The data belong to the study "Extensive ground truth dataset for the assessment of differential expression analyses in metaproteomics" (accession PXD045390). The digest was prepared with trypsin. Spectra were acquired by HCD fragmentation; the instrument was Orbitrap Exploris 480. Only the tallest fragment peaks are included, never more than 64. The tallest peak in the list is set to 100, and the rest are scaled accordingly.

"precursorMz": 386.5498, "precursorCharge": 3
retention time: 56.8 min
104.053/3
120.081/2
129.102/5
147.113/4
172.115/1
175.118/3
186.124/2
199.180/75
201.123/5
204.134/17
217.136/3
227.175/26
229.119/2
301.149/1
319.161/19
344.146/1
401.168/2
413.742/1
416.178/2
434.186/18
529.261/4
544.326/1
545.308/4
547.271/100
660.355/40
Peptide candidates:
1. MLSPDKLTPR (confidence 60%)
2. IDVERNIGGGK (confidence 20%)
Precursor neutral mass: 1156.628 Da
Peak labels for the first candidate:
104.053/3 immonium M
120.081/2 ?
129.102/5 ?
147.113/4 ?
172.115/1 ?
175.118/3 y1+
186.124/2 ?
199.180/75 ?
201.123/5 ?
204.134/17 ?
217.136/3 a2+
227.175/26 ?
229.119/2 ?
301.149/1 ?
319.161/19 ?
344.146/1 ?
401.168/2 ?
413.742/1 y7++
416.178/2 ?
434.186/18 ?
529.261/4 ?
544.326/1 ?
545.308/4 ?
547.271/100 ?
660.355/40 ?